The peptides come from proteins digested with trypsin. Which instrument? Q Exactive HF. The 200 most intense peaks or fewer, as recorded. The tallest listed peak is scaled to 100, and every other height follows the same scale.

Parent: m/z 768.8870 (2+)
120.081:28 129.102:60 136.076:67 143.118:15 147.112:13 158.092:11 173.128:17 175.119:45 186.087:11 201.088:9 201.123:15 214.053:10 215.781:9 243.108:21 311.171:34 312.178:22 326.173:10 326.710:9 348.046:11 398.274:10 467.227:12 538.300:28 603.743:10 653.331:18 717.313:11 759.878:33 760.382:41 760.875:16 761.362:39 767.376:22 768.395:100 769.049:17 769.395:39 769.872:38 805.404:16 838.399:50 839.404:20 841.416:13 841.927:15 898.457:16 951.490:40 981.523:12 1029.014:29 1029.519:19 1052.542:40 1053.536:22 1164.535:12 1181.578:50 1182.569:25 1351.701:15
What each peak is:
y1 +R	175.119
y4 +YSL	538.300
y5 +D	653.331
y7 +AN	838.399
y8 +L	951.490
y9 +T	1052.542
y10 +E	1181.578
y12 +GI	1351.701
b2 +QG	186.087
b3 +G	243.108
y10-NH3	1164.535
b5-H2O	467.227
a2	158.092
p-H2O 2+	759.878
p-NH3 2+	760.382
SL-CO internal	173.128
SL internal	201.123
imm. Y	136.076
y7 13C	839.404
y9 13C	1053.536
Best match: QGGIETLANDYSLR
Conf.: 99%
Not ruled out: none close
Molecular formula: C65H105N19O24; Monoisotopic mass: 1535.7580 Da; Mass error: +1.0 ppm; Explained intensity: 46%; Bond coverage: 9 of 13; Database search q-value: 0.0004